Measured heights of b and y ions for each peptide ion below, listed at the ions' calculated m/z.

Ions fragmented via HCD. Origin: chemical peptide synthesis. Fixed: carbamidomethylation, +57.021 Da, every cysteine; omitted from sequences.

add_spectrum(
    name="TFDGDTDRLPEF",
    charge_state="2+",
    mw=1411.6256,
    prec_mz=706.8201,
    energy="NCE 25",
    ms2={
    166.086: (11.0, "y1"),
    249.123: (41.0, "b2"),
    295.129: (2.0, "y2"),
    364.150: (17.0, "b3"),
    392.182: (55.0, "y3"),
    421.172: (2.0, "b4"),
    505.266: (6.0, "y4"),
    511.233: (4.0, "b9²⁺"),
    536.199: (6.0, "b5"),
    559.759: (8.0, "b10²⁺"),
    582.762: (3.0, "y10²⁺"),
    624.281: (21.0, "b11²⁺"),
    637.246: (2.0, "b6"),
    656.296: (5.0, "y11²⁺"),
    661.367: (5.0, "y5"),
    776.394: (10.0, "y6"),
    877.441: (23.0, "y7"),
    908.374: (10.0, "b8"),
    992.468: (11.0, "y8"),
    1021.458: (59.0, "b9"),
    1049.490: (33.0, "y9"),
    1164.517: (100.0, "y10"),
    1247.554: (10.0, "b11"),
    1311.585: (2.0, "y11")
}
)

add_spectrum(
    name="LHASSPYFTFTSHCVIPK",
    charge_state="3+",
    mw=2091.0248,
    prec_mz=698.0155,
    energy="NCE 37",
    ms2={
    147.113: (23.0, "y1"),
    244.166: (97.0, "y2"),
    251.150: (100.0, "b2"),
    297.156: (3.0, "b6²⁺"),
    322.187: (30.0, "b3"),
    357.250: (5.0, "y3"),
    377.207: (2.0, "y6²⁺"),
    409.219: (5.0, "b4"),
    420.723: (1.0, "y7²⁺"),
    471.247: (1.0, "y8²⁺"),
    496.251: (18.0, "b5"),
    544.781: (2.0, "y9²⁺"),
    593.304: (3.0, "b6"),
    616.349: (5.0, "y5"),
    670.320: (2.0, "b12²⁺"),
    753.408: (4.0, "y6"),
    756.367: (18.0, "b7"),
    798.898: (1.0, "y13²⁺"),
    818.864: (2.0, "b14²⁺"),
    840.440: (6.0, "y7"),
    903.436: (4.0, "b8"),
    941.487: (6.0, "y8"),
    1004.484: (2.0, "b9"),
    1088.556: (5.0, "y9"),
    1189.603: (5.0, "y10"),
    1336.672: (3.0, "y11")
}
)

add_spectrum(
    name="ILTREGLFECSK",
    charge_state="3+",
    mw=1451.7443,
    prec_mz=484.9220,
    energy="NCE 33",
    ms2={
    147.113: (14.0, "y1"),
    227.175: (8.0, "b2"),
    234.145: (15.0, "y2"),
    335.647: (2.0, "y5²⁺"),
    394.175: (20.0, "y3"),
    484.324: (2.0, "b4"),
    523.218: (10.0, "y4"),
    563.271: (3.0, "y9²⁺"),
    613.795: (100.0, "y10²⁺"),
    670.337: (86.0, "y11²⁺"),
    783.472: (4.0, "b7"),
    840.392: (2.0, "y7"),
    969.435: (2.0, "y8")
}
)

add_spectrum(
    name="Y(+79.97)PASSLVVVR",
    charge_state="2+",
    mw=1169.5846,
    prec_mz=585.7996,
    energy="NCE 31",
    ms2={
    175.119: (12.0, "y1"),
    274.187: (9.0, "y2"),
    341.090: (48.0, "b2"),
    373.256: (19.0, "y3"),
    412.127: (16.0, "b3"),
    464.285: (67.0, "y9²⁺"),
    472.324: (23.0, "y4"),
    499.159: (8.0, "b4"),
    585.408: (15.0, "y5"),
    672.440: (49.0, "y6"),
    699.275: (3.0, "b6"),
    759.472: (100.0, "y7"),
    798.343: (3.0, "b7"),
    830.509: (76.0, "y8"),
    927.562: (7.0, "y9")
}
)

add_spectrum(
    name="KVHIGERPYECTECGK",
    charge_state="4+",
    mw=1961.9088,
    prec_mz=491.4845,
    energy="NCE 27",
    ms2={
    147.113: (15.0, "y1"),
    204.134: (9.0, "y2"),
    247.107: (2.0, "y4²⁺"),
    297.631: (3.0, "y5²⁺"),
    364.165: (21.0, "y3"),
    365.230: (15.0, "b3"),
    377.647: (4.0, "y6²⁺"),
    403.884: (8.0, "b10³⁺"),
    457.228: (5.0, "b11³⁺"),
    490.910: (100.0, "b12³⁺"),
    493.208: (30.0, "y4"),
    533.569: (6.0, "y13³⁺"),
    540.801: (5.0, "b9²⁺"),
    579.256: (4.0, "y14³⁺"),
    594.255: (32.0, "y5"),
    605.322: (29.0, "b10²⁺"),
    612.279: (9.0, "y15³⁺"),
    650.276: (2.0, "y10²⁺"),
    685.338: (9.0, "b11²⁺"),
    714.798: (7.0, "y11²⁺"),
    735.862: (5.0, "b12²⁺"),
    743.308: (43.0, "y12²⁺"),
    754.286: (12.0, "y6"),
    799.851: (6.0, "y13²⁺"),
    800.383: (5.0, "b13²⁺")
}
)

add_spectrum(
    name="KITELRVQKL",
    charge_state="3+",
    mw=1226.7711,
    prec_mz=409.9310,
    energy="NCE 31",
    ms2={
    132.102: (28.8, "y1"),
    242.186: (10.2, "b2"),
    260.197: (18.6, "y2"),
    322.216: (1.7, "y5²⁺"),
    371.235: (8.5, "b6²⁺"),
    378.758: (22.0, "y6²⁺"),
    420.769: (3.4, "b7²⁺"),
    443.279: (3.4, "y7²⁺"),
    472.277: (13.6, "b4"),
    484.798: (18.6, "b8²⁺"),
    493.803: (100.0, "y8²⁺"),
    548.846: (8.5, "b9²⁺"),
    550.345: (54.3, "y9²⁺"),
    643.425: (10.2, "y5"),
    756.509: (16.9, "y6"),
    885.552: (18.6, "y7"),
    968.589: (11.9, "b8"),
    986.599: (28.8, "y8")
}
)

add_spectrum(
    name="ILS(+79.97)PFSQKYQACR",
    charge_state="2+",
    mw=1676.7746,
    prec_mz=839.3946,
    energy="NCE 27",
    ms2={
    175.119: (4.0, "y1"),
    335.150: (3.0, "y2"),
    394.174: (8.0, "b3"),
    406.187: (6.0, "y3"),
    520.751: (5.0, "y8²⁺"),
    534.245: (11.0, "y4"),
    642.811: (100.0, "y10²⁺"),
    697.309: (15.0, "y5"),
    726.310: (15.0, "y11²⁺"),
    782.853: (3.0, "y12²⁺"),
    825.404: (9.0, "y6"),
    953.462: (5.0, "y7"),
    1040.494: (29.0, "y8"),
    1187.563: (5.0, "y9"),
    1284.615: (16.0, "y10")
}
)